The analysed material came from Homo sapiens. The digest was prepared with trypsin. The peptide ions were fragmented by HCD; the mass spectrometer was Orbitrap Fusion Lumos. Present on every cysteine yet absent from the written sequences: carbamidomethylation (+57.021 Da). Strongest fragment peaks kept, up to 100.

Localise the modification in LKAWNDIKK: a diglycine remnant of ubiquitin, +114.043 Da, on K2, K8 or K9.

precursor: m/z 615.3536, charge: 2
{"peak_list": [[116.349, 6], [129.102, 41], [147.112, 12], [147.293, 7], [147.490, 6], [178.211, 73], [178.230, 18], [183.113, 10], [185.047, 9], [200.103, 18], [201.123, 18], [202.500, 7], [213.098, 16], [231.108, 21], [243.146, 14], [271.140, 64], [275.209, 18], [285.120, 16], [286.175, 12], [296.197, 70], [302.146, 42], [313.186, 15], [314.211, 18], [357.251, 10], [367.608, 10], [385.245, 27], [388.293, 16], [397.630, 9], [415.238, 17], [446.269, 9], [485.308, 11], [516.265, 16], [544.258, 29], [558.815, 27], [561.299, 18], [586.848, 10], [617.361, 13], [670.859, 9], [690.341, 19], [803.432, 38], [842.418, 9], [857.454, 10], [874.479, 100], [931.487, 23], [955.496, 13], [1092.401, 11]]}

The modification is assigned to K2: LK[GG]AWNDIKK. The modification must be on K2, not on K8, to fit y2 at 275.209, y6 at 803.432 and y7 at 874.479. What is seen for y2 at 275.209, y6 at 803.432 and y7 at 874.479 fits K2 and does not fit K9.

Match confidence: secure, 99%
Annotation:
ion	m/z
y7	874.479
y1-H2O	129.102
y6	803.432
y8^2	558.815
y2	275.209
y3	388.293
y5	617.361
b7	955.496
y1	147.112
y4-H2O	485.308
y7-NH3	857.454
b6	842.418